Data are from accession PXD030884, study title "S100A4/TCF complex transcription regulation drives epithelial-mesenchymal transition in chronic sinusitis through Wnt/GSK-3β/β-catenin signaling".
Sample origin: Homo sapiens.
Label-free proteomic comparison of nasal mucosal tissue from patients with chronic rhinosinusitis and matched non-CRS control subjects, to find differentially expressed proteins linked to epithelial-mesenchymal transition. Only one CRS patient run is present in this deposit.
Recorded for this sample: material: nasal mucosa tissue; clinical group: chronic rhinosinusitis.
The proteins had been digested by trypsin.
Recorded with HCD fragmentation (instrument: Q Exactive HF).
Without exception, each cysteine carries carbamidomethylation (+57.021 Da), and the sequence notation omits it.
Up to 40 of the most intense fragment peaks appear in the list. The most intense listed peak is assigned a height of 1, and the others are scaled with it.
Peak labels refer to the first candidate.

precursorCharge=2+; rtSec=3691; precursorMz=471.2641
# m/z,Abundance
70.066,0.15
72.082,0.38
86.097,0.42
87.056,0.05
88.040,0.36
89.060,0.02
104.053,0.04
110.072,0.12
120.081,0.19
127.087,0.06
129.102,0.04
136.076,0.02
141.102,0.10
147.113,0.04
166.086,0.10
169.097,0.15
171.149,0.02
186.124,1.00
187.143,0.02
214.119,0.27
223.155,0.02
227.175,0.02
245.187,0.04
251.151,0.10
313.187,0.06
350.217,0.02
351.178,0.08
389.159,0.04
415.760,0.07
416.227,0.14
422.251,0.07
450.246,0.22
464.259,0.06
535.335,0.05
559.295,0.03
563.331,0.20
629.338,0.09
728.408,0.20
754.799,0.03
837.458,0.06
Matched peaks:
72.08,Imm-V
86.10,Imm-L/I
87.06,a1
110.07,Imm-H
120.08,Imm-F
166.09,y1
186.12,a2
214.12,b2
223.16,HI-CO internal
251.15,HI internal
313.19,b3
350.22,VHI internal
351.18,NVH internal
416.23,y3
450.25,VNVH internal
464.26,NVHI internal
629.34,y5
728.41,y6
Proposed peptide: NVVNVHIF
Posterior probability: 0.90
Elemental formula: C44H68N12O11
Mass error: +0.6 ppm
Share of listed intensity explained: 68%
Species: Homo sapiens
Cleavage: one end was not made by the enzyme
Residues the ladder does not order: N1-V2, N4-V5, H6-I7